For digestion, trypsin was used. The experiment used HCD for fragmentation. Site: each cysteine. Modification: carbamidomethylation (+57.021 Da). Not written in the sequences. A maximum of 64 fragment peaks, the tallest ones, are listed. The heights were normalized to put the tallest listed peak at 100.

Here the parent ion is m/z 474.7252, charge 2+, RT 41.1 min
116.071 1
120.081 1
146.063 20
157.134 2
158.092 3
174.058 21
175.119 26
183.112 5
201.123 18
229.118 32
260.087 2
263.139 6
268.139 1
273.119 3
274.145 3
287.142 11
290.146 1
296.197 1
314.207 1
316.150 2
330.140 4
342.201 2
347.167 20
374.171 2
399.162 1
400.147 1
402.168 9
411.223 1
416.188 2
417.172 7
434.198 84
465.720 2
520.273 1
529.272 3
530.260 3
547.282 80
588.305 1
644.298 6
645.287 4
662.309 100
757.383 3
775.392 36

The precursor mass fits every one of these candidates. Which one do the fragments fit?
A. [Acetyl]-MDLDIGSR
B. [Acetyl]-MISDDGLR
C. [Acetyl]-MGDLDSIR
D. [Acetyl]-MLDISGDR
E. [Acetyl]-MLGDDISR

Selected: D, [Acetyl]-MLDISGDR. Matching the b and y ions to the spectrum gives 6 for A, 6 for B, 3 for C, 11 for D and 5 for E.

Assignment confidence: 0.99
Assigned peaks: 175.119 y1, 290.146 y2, 347.167 y3, 434.198 y4, 547.282 y5, 274.145 y5++, 662.309 y6, 775.392 y7, 174.058 b1, 287.142 b2, 402.168 b3, 158.092 y1-NH3, 273.119 y2-NH3, 330.140 y3-NH3, 416.188 y4-H2O, 417.172 y4-NH3, 529.272 y5-H2O, 530.260 y5-NH3, 644.298 y6-H2O, 645.287 y6-NH3, 757.383 y7-H2O, 146.063 a1, 374.171 a3, 465.720 p-H2O++, 183.112 internal-IS-H2O, 201.123 internal-IS, 229.118 internal-LD, 260.087 internal-SGD, 316.150 internal-DIS, 342.201 internal-LDI